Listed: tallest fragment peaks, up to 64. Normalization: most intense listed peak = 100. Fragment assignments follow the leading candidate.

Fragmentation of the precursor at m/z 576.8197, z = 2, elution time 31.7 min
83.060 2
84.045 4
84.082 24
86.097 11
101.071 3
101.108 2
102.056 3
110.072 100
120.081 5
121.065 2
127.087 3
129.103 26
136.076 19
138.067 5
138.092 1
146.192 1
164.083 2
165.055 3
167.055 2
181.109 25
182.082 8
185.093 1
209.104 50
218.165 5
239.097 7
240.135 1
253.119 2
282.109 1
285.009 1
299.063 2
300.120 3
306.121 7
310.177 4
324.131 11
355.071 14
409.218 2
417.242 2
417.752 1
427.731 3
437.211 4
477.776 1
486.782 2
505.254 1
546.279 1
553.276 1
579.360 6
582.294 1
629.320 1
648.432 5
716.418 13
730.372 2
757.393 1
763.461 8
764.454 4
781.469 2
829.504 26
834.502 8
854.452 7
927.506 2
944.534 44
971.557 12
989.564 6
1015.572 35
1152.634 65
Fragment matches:
84.082  K-NH3 immonium
86.097  L/I immonium
101.108  K immonium
110.072  H immonium
136.076  Y immonium
181.109  a2
182.082  y1
209.104  b2
306.121  b3-H2O
310.177  y2
324.131  b3
409.218  a4
437.211  b4
579.360  y4
716.418  y5
730.372  b6
829.504  y6
927.506  y7-NH3
944.534  y7
971.557  b8
1015.572  y8
1152.634  p
Best hit: HADLHRLKY [almost certain]
Elemental formula: C52H81N17O13 | Calculated monoisotopic mass: 1151.6200 Da | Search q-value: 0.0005 | Source protein: Ectonucleoside triphosphate diphosphohydrolase 4 (ENTPD4, Q9Y227) | Protein positions: 480-488 | Precursor neutral mass: 1151.625 Da | Order taken from the database: none

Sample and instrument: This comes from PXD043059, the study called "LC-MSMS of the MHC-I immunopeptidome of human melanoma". The sample material stems from Homo sapiens. There was no protease digestion in this experiment. The spectra were recorded on orbitrap.